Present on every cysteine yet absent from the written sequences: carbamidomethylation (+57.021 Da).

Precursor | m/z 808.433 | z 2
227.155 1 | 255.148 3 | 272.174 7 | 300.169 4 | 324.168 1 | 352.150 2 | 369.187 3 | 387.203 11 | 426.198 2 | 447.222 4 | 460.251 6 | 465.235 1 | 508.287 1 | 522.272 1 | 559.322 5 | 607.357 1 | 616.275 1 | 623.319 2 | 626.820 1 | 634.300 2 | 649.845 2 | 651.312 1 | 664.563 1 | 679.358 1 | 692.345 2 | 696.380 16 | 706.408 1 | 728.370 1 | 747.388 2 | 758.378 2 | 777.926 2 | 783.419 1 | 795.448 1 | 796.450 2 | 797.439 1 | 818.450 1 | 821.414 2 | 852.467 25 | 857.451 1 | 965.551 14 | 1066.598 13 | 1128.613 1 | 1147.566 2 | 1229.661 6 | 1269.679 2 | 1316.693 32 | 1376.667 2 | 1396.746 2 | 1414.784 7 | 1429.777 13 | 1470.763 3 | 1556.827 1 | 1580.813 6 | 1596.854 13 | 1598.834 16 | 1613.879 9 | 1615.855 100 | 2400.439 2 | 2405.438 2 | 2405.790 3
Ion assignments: 272.174 [a2], 300.169 [b2], 352.150 [SYT internal], 369.187 [b3-H2O], 387.203 [b3], 460.251 [y4], 465.235 [LSYT internal], 559.322 [y5], 623.319 [a5], 626.820 [b11-H2O++], 649.845 [y12-H2O++], 651.312 [b5], 679.358 [y6-NH3], 696.380 [y6], 795.448 [y7], 821.414 [b7], 852.467 [y8], 965.551 [y9], 1066.598 [y10], 1229.661 [y11], 1316.693 [y12], 1429.777 [y13], 1615.855 [prec]
Candidates: {"WLSYTLGVHVNQAK": "99%"}
Share of listed intensity explained: 72%; Source protein: DNA polymerase delta subunit 3 (Pold3, Q9EQ28); Protein's organism: Mus musculus; Precursor neutral mass: 1614.851 Da

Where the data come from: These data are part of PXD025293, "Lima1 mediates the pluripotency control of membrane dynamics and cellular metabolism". The analysed material came from Mus musculus. Recorded for this sample: treatment: proximity-dependent biotinylation of Lima1 interactors; extract: anti-biotin antibody enrichment of biotinylated peptides. Cleavage enzyme: trypsin. MS instrument: timsTOF Pro. Fragment peaks have been charge-reduced to 1+ wherever their charge could be determined.